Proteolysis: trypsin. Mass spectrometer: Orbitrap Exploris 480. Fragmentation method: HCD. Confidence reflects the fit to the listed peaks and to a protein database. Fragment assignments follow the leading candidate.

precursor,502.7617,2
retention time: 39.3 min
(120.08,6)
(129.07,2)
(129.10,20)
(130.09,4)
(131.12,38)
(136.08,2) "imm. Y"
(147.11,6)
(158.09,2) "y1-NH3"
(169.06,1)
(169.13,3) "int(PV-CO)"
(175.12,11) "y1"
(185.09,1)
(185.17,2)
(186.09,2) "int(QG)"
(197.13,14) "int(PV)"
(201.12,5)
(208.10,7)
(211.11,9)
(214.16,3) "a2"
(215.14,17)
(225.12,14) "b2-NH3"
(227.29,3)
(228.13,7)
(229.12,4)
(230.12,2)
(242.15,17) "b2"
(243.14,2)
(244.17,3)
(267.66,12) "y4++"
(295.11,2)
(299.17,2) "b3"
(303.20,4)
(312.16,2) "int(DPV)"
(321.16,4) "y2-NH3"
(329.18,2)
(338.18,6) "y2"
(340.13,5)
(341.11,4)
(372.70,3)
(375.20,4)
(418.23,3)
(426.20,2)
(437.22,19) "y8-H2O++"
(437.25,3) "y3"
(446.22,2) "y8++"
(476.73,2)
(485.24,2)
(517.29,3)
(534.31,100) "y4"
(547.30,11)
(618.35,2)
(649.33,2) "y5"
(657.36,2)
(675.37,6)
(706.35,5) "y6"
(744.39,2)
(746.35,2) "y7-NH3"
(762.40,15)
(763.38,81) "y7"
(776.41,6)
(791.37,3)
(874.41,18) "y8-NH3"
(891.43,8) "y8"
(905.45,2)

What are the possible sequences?
LQGGDPVYR
Reliability: almost certain

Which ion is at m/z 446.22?
Ion y8++ is the peak at m/z 446.22: the last 8 residues (QGGDPVYR), charge 2+.

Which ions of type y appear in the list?
y1, y2, y3, y4, y5, y6, y7 and y8.

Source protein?
Arginine--tRNA ligase, cytoplasmic (At1g66530, Q9C713), residues 235 to 243 (not unique: other genes encoding it, 7).

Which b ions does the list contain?
b2 and b3.